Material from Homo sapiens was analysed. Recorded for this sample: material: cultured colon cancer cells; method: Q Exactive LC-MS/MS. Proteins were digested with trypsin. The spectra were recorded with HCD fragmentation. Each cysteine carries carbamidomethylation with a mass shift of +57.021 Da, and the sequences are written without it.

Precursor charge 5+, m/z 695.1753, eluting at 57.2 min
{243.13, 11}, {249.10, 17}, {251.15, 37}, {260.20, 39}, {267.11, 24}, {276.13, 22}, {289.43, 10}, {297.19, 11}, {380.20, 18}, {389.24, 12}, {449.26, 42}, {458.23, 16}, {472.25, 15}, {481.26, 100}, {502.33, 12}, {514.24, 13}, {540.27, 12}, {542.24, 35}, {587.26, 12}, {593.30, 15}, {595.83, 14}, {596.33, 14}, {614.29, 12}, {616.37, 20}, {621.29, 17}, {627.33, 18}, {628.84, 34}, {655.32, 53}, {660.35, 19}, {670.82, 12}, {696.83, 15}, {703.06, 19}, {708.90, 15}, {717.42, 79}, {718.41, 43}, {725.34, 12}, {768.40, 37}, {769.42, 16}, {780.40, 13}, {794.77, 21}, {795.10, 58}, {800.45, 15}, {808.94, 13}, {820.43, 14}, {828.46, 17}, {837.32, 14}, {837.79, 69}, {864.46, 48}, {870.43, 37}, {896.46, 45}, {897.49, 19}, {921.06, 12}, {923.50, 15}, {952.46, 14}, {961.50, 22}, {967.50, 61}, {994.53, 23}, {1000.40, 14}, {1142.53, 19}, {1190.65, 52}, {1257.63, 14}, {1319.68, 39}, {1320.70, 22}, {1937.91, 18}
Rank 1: FQEHIIQAPKPVEAIKRPSPDEPM[Oxidation]TNLELK [90%]
Mods: oxidation on M24
Formula: C155H251N41O47S
Theoretical neutral mass: 3470.8232 Da
Precursor error: +4.9 ppm
Explained intensity: 56%
Bonds covered: 14 of 29
Assigned peaks: y2 at 260.20 | y3 at 389.24 | y4 at 502.33 | y5 at 616.37 | y6 at 717.42 | y7 at 864.46 | y8 at 961.50 | y8^2 at 481.26 | b2 at 276.13 | b4 at 542.24 | b5 at 655.32 | b6 at 768.40 | b7 at 896.46 | b8 at 967.50 | b21^3 at 794.77 | b22^3 at 837.79 | y7-64 at 800.45 | y8-64^2 at 449.26 | y8-18^2 at 472.25 | a4 at 514.24 | a5 at 627.33 | int. LE at 243.13 | int. EH-18 at 249.10 | int. HI at 251.15 | int. EH at 267.11 | int. APK at 297.19 | int. EHI at 380.20 | int. TNLE at 458.23